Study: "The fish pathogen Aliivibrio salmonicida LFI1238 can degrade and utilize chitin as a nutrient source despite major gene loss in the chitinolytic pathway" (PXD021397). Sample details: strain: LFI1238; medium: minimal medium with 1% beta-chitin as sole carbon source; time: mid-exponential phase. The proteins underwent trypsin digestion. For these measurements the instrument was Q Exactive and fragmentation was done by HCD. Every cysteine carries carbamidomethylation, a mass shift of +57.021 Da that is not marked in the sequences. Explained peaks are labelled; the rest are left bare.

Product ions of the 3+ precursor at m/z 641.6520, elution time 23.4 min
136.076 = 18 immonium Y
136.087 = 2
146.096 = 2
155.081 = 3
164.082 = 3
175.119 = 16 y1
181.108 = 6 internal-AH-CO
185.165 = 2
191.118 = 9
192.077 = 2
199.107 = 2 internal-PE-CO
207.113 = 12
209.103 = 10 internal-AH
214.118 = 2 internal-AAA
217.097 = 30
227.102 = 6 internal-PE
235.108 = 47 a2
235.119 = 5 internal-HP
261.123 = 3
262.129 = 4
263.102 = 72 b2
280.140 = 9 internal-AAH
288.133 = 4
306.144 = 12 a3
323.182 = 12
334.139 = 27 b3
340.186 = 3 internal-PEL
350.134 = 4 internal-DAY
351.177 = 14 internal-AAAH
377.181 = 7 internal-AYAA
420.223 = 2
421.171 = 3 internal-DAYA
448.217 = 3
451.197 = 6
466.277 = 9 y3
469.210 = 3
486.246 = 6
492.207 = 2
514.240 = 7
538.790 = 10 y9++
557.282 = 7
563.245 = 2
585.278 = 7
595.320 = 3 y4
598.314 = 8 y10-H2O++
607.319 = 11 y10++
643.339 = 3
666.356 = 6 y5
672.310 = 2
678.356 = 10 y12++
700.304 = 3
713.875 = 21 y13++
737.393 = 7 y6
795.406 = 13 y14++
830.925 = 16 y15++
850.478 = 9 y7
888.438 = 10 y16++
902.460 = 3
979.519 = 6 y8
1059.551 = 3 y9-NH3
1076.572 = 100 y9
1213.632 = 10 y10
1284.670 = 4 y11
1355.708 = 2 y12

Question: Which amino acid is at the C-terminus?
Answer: Arginine, R.

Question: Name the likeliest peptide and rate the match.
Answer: FDAYAAAHPELAAEYKR (confidence 99%)

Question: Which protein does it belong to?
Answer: Transketolase (tktA, B6EMW0), residues 311 to 327.

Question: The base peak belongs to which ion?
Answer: m/z 1076.572, ion y9, the last 9 residues (PELAAEYKR), charge 1+.

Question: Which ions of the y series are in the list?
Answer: y1, y3, y4, y5, y6, y7, y8, y9, y10, y11, y12, y13, y14, y15 and y16.

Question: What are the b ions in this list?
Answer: b2 and b3.